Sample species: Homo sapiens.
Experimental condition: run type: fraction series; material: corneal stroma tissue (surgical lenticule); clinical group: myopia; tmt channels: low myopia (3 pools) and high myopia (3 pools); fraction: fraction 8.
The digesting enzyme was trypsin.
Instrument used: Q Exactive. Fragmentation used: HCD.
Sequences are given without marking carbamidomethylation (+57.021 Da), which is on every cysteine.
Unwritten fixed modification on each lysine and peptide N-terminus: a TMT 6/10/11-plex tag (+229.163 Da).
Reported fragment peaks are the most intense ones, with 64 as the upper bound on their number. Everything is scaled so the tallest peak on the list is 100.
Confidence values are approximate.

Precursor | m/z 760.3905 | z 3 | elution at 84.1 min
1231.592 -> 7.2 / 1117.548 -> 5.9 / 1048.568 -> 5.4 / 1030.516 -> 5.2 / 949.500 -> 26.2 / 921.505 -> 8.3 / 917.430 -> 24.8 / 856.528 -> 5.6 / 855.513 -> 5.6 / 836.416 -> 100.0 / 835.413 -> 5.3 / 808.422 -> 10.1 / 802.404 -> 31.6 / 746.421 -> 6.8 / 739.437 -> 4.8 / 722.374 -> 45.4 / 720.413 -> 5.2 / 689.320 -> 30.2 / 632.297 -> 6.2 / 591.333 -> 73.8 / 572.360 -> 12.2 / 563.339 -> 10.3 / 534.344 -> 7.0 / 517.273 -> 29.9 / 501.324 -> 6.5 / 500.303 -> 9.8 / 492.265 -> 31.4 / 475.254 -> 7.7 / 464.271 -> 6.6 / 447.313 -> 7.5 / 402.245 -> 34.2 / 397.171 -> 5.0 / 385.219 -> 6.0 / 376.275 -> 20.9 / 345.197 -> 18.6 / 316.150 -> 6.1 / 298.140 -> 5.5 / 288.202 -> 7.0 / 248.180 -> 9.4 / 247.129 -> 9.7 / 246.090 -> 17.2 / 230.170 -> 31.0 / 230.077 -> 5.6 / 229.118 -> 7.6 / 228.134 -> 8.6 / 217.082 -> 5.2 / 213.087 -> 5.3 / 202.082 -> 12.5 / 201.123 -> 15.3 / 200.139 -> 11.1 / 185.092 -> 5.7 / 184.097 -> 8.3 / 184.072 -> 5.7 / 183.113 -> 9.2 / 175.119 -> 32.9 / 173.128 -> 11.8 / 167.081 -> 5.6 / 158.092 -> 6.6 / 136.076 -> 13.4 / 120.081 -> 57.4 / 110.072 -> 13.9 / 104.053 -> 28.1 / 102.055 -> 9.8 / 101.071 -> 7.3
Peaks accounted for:
* 175.119 = y_1
* 288.202 = y_2
* 402.245 = y_3
* 517.273 = y_4
* 632.297 = y_5
* 689.320 = y_6
* 802.404 = y_7
* 917.430 = y_8
* 1030.516 = y_9
* 1117.548 = y_10
* 1231.592 = y_11
* 345.197 = b_1
* 492.265 = b_2
* 591.333 = b_3
* 722.374 = b_4
* 836.416 = b_5
* 949.500 = b_6
* 1048.568 = b_7
* 158.092 = y_1-NH3
* 385.219 = y_3-NH3
* 464.271 = a_2
* 563.339 = a_3
* 808.422 = a_5
* 921.505 = a_6
* 173.128 = internal SL-CO
* 183.113 = internal SL-H2O
* 184.072 = internal NS-H2O
* 200.139 = internal NL-CO
* 201.123 = internal SL
* 202.082 = internal NS
* 228.134 = internal NL
* 229.118 = internal LD
* 230.077 = internal DN
* 246.090 = internal MN
* 298.140 = internal SLD-H2O
* 316.150 = internal SLD
* 104.053 = immonium M
* 120.081 = immonium F
* 230.170 = intact tag
Candidates, best first:
#1 DFVMNLVNSLDIGN(+0.98)DNIR (99%)
Modifications: deamidation on N14
Formula: C95[13C]4H160N25[15N]O33S
Calculated monoisotopic mass: 2278.1466 Da
Mass error: +1.3 ppm
Bond coverage: 17 of 17
Precursor neutral mass: 2278.150 Da